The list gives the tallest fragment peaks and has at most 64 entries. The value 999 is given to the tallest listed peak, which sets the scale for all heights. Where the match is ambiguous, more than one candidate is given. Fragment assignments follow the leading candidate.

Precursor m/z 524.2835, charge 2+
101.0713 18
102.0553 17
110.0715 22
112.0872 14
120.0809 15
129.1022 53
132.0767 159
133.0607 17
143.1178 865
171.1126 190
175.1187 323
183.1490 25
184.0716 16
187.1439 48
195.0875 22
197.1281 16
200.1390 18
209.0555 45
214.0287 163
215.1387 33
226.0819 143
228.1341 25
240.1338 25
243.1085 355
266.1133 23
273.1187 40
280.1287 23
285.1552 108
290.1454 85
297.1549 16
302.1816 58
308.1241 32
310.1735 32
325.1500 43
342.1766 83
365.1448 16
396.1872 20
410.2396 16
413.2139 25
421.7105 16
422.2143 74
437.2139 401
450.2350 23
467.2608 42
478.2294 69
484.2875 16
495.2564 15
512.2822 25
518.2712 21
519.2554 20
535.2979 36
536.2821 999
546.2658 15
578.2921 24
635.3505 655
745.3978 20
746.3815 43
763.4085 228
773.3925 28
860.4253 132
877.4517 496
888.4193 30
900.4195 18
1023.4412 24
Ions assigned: 175.1187 -> y1 +R; 290.1454 -> y2 +D; 437.2139 -> y3 +F; 536.2821 -> y4 +V; 635.3505 -> y5 +V; 763.4085 -> y6 +Q; 877.4517 -> y7 +N; 171.1126 -> b2 +GI; 285.1552 -> b3 +N; 413.2139 -> b4 +Q; 512.2822 -> b5 +V; 273.1187 -> y2-NH3; 518.2712 -> y4-H2O; 519.2554 -> y4-NH3; 745.3978 -> y6-H2O; 746.3815 -> y6-NH3; 860.4253 -> y7-NH3; 396.1872 -> b4-NH3; 495.2564 -> b5-NH3; 143.1178 -> a2; 484.2875 -> a5; 200.1390 -> internal-IN-CO; 228.1341 -> internal-IN; 243.1085 -> internal-NQ; 342.1766 -> internal-NQV; 101.0713 -> imm(Q); 112.0872 -> imm(R-NH3); 120.0809 -> imm(F)
Peptide candidates: {"GINQVVFDR": "firm"}
Elemental formula: C46H74N14O14 | Calculated mass: 1046.5509 Da | Explained intensity: 78% | Cleavages seen: 7 of 8 | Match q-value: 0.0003 | From protein: Large ribosomal subunit protein uL18 (rplR, P73305) | Residues: 89-97 | Species: Synechocystis sp. | Neutral mass: 1046.552 Da | Order not shown by the fragments: G1-I2

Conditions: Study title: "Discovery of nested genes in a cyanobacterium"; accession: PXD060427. The sample comes from Synechocystis sp. PCC 6803. Sample conditions: strain: PCC 6803 wild type; material: cells; genotype: wild type carrying rhamnose-inducible FLAG-tagged protein plasmid; medium: CD medium, high-density cultivation; time: 24 h after rhamnose induction; extract: anti-FLAG co-immunoprecipitation eluate. Digestion enzyme: trypsin. These spectra were measured on Q Exactive HF. Multiply charged fragments may be listed at their singly charged m/z, since the data were charge-deconvoluted.